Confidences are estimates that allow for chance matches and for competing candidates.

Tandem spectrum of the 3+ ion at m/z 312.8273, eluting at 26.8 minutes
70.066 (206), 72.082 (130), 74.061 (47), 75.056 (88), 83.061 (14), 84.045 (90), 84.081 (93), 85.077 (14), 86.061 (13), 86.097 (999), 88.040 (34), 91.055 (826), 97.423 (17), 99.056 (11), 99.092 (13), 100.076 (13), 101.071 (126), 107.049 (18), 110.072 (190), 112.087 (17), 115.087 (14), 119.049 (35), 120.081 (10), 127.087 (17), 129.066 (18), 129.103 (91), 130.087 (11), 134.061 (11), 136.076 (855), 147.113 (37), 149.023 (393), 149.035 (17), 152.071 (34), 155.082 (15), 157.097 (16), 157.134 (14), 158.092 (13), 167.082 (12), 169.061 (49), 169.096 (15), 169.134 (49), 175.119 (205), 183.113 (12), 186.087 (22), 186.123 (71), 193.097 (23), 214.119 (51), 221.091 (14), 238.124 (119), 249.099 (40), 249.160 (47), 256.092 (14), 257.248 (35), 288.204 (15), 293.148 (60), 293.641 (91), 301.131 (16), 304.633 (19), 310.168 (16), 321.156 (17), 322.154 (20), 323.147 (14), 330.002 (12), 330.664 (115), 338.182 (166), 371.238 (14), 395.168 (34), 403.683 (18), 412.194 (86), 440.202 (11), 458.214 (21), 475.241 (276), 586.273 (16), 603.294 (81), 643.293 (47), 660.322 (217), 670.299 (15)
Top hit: LYGQHYR
Match confidence: confident
PTMs: none | Calculated monoisotopic mass: 935.4613 Da | Precursor error: -1.4 ppm | Matched intensity: 58% | Backbone bonds with an ion: 6 of 6 | Protein's organism: Mus musculus
Fragment assignments: {"84.045": "imm(Q-17)", "86.097": "imm(L/I)", "101.071": "imm(Q)", "110.072": "imm(H)", "112.087": "imm(R-17)", "136.076": "imm(Y)", "158.092": "y1-17", "175.119": "y1", "186.087": "internal-GQ", "193.097": "internal-YG-28", "221.091": "internal-YG", "238.124": "y3(2+)", "249.160": "a2", "293.641": "y4-17(2+)", "301.131": "internal-HY", "321.156": "y2-17", "322.154": "y5-17(2+)", "323.147": "internal-GQH", "330.664": "y5(2+)", "338.182": "y2", "403.683": "y6-17(2+)", "412.194": "y6(2+)", "458.214": "y3-17", "475.241": "y3", "586.273": "y4-17", "603.294": "y4", "643.293": "y5-17", "660.322": "y5"}

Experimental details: The material is from Mus musculus. Sample conditions: material: inferior vena cava tissue; time: postoperative day 7. The peptides come from proteins digested with trypsin. Instrument of acquisition: Q Exactive HF.